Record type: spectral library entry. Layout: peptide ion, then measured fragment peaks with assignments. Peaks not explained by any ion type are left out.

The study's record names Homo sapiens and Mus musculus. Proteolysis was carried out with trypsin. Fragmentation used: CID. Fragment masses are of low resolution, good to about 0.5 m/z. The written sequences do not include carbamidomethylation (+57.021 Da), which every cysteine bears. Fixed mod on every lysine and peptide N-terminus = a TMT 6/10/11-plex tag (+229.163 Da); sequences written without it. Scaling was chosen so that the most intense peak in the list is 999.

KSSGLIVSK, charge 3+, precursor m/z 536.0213
MZ 376.32 relInt 149 assignment y1;
MZ 381.33 relInt 105 assignment b3²⁺;
MZ 409.67 relInt 204 assignment b4²⁺;
MZ 463.31 relInt 561 assignment y2;
MZ 466.22 relInt 729 assignment b5²⁺;
MZ 522.89 relInt 999 assignment b6²⁺;
MZ 562.36 relInt 655 assignment y3;
MZ 563.33 relInt 138 assignment y3 13C;
MZ 572.52 relInt 456 assignment b7²⁺;
MZ 675.45 relInt 192 assignment y4;
MZ 676.52 relInt 68 assignment y4 13C;
MZ 845.61 relInt 17 assignment y6;
MZ 1143.87 relInt 58 assignment b7
Estimated confidence: 99%